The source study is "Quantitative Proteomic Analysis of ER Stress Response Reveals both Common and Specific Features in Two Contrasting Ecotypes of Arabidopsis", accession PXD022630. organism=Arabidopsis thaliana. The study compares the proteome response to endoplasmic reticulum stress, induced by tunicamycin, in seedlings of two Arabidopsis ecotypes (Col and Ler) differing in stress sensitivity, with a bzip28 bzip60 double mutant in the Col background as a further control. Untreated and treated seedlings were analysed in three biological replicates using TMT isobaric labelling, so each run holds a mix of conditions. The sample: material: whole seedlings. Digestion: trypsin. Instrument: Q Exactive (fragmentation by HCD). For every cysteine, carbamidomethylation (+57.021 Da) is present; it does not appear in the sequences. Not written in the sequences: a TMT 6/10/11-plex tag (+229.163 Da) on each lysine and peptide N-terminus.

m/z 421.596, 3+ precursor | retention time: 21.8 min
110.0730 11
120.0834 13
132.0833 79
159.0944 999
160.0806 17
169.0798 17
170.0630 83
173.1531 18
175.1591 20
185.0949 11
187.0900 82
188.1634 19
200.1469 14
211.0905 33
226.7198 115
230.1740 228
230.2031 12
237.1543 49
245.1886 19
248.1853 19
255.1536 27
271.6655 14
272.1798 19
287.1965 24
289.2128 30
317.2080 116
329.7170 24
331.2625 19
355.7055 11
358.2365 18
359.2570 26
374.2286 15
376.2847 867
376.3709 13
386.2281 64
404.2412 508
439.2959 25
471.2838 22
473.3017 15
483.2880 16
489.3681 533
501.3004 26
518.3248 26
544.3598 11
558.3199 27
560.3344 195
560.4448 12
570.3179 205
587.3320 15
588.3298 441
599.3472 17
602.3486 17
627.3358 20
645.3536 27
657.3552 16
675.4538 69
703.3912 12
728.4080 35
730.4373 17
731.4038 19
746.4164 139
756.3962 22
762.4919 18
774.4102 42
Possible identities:
#1 SSPSWLK - 0.99
Modifications: only the fixed ones; Formula: C53[13C]8H97N11[15N]2O15; Calculated mass: 1261.7436 Da; Intensity explained: 81%; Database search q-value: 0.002; Order not fixed by the main ion series: none
Ions assigned:
159.09	W immonium
185.09	int. SP
230.17	tag ion
245.19	y2²⁺
289.21	a1
317.21	b1
329.72	y3-NH3²⁺
359.26	y1-NH3
376.28	y1
386.23	b2-H2O
404.24	b2
473.30	a3
483.29	b3-H2O
489.37	y2
501.30	b3
560.33	a4
570.32	b4-H2O
588.33	b4
675.45	y3
746.42	a5
756.40	b5-H2O
762.49	y4
774.41	b5